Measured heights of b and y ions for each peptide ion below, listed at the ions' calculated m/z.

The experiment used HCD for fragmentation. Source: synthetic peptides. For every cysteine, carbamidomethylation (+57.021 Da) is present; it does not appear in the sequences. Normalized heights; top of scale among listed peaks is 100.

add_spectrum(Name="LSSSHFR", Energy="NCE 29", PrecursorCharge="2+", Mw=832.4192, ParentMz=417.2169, mz=[175.119, 201.123, 273.643, 317.159, 322.187, 360.675, 459.246, 546.278, 633.310, 720.342], intensity=[18, 17, 11, 24, 14, 45, 15, 24, 76, 100], ann=["y1", "b2", "y4++", "y5++", "y2", "y6++", "y3", "y4", "y5", "y6"])

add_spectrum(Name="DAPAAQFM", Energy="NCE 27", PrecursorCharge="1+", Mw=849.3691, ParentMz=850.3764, mz=[150.058, 284.124, 297.127, 355.161, 425.185, 426.198, 554.257, 664.312, 701.325], intensity=[14, 14, 19, 26, 14, 45, 30, 100, 29], ann=["y1", "b3", "y2", "b4", "y3", "b5", "b6", "y6", "b7"])

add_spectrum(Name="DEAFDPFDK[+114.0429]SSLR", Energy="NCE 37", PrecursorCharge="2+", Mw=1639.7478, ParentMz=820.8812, mz=[175.119, 245.077, 288.203, 316.114, 375.235, 462.267, 483.754, 532.280, 704.405, 819.432, 966.500, 1063.553, 1178.580, 1325.648], intensity=[12, 100, 4, 31, 3, 11, 3, 12, 37, 20, 15, 91, 15, 5], ann=["y1", "b2", "y2", "b3", "y3", "y4", "y7++", "y8++", "y5", "y6", "y7", "y8", "y9", "y10"])